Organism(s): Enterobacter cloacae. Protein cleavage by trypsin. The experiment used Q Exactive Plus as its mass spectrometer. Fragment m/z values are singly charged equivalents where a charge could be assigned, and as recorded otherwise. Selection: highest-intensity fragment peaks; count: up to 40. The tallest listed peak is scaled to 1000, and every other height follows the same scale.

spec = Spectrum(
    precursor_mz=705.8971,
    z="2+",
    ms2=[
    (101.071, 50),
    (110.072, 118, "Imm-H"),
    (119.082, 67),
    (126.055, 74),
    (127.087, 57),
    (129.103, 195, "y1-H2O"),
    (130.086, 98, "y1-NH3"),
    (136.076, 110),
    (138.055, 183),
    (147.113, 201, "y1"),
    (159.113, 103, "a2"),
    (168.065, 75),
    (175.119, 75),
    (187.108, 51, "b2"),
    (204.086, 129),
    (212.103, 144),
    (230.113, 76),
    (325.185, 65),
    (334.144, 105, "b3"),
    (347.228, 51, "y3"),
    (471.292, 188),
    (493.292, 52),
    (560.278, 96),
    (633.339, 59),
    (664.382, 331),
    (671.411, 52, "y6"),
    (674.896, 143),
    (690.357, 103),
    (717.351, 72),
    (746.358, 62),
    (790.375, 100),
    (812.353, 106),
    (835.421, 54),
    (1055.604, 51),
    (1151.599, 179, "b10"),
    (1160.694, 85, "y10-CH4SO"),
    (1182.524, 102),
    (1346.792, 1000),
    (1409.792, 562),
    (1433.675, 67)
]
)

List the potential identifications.
SVM(+15.99)LHRPNLSLK (0.99)

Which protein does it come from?
Arginine deiminase (arcA_2, A0A144J8V4), residues 15 to 26 (other genes whose proteins hold it: 2).

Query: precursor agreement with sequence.
Calculated m/z: 705.8979; error: -1.2 ppm.

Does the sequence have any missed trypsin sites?
No, none.

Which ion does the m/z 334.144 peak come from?
The peak at m/z 334.144 comes from b3, that is, the first 3 residues (SVM), charge 1+.